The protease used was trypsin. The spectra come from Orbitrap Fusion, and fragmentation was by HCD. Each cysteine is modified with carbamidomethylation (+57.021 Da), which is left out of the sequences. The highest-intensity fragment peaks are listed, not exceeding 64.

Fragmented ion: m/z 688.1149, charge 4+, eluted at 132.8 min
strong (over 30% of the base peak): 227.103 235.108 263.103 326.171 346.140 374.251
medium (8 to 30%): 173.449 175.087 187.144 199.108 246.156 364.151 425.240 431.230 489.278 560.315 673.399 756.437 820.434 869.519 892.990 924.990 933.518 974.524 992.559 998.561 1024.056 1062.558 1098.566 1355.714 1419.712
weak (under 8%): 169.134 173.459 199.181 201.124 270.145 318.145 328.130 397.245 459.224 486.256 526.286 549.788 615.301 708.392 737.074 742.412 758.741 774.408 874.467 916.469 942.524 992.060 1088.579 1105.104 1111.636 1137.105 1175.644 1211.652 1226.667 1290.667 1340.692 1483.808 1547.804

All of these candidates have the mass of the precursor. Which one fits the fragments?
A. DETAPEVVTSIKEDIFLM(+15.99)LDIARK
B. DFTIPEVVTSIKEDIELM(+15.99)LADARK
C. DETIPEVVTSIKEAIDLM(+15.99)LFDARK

DFTIPEVVTSIKEDIELM(+15.99)LADARK, candidate B.

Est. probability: 0.99
Assignments:
| m/z | ion |
|---|---|
| 374.251 | y3 |
| 489.278 | y4 |
| 560.315 | y5 |
| 673.399 | y6 |
| 820.434 | y7 |
| 933.518 | y8 |
| 1062.558 | y9 |
| 1175.644 | y10 |
| 1290.667 | y11 |
| 1419.712 | y12 |
| 1547.804 | y13 |
| 774.408 | y13++ |
| 874.467 | y15++ |
| 924.990 | y16++ |
| 974.524 | y17++ |
| 1024.056 | y18++ |
| 1088.579 | y19++ |
| 1137.105 | y20++ |
| 263.103 | b2 |
| 364.151 | b3 |
| 756.437 | y7-CH4SO |
| 869.519 | y8-CH4SO |
| 998.561 | y9-CH4SO |
| 1226.667 | y11-CH4SO |
| 1355.714 | y12-CH4SO |
| 1483.808 | y13-CH4SO |
| 742.412 | y13-CH4SO++ |
| 892.990 | y16-CH4SO++ |
| 916.469 | y16-NH3++ |
| 942.524 | y17-CH4SO++ |
| 992.060 | y18-CH4SO++ |
| 1105.104 | y20-CH4SO++ |
| 346.140 | b3-H2O |
| 459.224 | b4-H2O |
| 235.108 | a2 |
| 199.108 | internal PE-CO |
| 201.124 | internal VT |
| 227.103 | internal PE |
| 326.171 | internal PEV |
| 425.240 | internal PEVV |
| 486.256 | internal IKED |
| 526.286 | internal PEVVT |
| 992.559 | y18-CH4SO++ isotope |